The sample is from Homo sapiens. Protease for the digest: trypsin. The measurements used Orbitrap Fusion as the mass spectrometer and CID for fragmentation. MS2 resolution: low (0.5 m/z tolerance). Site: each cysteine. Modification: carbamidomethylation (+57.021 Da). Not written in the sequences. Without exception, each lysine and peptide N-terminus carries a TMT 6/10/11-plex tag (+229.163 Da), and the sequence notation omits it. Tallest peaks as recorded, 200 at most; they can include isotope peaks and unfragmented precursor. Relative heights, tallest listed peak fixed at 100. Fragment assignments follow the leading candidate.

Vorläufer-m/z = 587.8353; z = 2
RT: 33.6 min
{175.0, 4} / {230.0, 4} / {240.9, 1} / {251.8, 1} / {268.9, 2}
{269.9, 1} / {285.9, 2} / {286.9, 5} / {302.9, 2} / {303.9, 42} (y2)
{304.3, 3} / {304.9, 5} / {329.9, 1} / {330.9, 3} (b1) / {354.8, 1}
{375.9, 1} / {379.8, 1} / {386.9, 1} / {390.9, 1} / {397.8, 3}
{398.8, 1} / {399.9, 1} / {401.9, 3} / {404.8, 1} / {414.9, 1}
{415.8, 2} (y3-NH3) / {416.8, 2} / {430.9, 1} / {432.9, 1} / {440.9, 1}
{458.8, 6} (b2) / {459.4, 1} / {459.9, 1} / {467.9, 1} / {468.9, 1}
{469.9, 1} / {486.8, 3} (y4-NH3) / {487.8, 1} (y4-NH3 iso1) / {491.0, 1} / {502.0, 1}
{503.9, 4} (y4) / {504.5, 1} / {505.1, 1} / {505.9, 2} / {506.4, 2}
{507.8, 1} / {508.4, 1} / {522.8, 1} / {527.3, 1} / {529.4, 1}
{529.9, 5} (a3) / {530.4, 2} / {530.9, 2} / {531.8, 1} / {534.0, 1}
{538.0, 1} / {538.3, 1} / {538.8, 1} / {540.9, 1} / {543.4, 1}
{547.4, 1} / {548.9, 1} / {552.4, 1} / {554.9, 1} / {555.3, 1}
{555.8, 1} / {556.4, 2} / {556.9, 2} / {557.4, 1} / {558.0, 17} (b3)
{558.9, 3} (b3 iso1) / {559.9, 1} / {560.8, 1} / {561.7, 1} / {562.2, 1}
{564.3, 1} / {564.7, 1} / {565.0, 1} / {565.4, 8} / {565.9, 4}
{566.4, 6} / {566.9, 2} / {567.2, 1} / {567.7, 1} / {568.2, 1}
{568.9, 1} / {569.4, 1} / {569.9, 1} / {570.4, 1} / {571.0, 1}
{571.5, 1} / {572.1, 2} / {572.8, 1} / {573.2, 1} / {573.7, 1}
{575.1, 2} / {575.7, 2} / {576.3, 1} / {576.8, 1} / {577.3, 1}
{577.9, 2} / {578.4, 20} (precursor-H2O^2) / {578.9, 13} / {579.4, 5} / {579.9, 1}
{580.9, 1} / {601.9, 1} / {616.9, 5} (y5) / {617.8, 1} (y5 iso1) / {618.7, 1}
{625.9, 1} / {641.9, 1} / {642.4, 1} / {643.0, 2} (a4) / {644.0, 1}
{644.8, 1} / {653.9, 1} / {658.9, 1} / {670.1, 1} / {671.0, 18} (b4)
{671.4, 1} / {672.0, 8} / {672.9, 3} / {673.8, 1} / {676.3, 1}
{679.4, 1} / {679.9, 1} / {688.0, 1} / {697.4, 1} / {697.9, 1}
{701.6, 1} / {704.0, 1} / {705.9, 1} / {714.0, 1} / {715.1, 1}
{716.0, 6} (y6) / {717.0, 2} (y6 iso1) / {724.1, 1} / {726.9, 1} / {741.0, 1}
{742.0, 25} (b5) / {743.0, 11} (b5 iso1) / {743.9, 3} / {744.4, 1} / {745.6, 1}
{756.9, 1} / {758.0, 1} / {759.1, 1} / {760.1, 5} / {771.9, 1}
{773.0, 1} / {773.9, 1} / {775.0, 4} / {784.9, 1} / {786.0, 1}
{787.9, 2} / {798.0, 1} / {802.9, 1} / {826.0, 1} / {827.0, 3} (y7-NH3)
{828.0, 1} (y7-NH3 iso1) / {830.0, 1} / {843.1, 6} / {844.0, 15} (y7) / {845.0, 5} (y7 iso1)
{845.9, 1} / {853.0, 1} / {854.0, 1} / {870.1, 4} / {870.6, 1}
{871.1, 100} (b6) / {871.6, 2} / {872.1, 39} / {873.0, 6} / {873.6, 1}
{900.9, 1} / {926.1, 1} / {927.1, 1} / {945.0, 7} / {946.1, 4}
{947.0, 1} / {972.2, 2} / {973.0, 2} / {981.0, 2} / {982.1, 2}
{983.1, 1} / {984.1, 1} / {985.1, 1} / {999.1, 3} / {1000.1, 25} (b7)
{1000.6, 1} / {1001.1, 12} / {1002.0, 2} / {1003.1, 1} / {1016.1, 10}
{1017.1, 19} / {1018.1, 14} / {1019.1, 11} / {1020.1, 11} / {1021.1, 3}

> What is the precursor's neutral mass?
Mass (neutral) 1173.656 Da, computed as (m/z − 1.00728) × 2.

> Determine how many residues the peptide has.
8 residues.

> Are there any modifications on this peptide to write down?
Nope.

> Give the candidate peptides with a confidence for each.
1. TQVLAEER (prob. 99%)

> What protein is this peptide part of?
Semaphorin-3B (SEMA3B, Q13214), residues 614 to 621.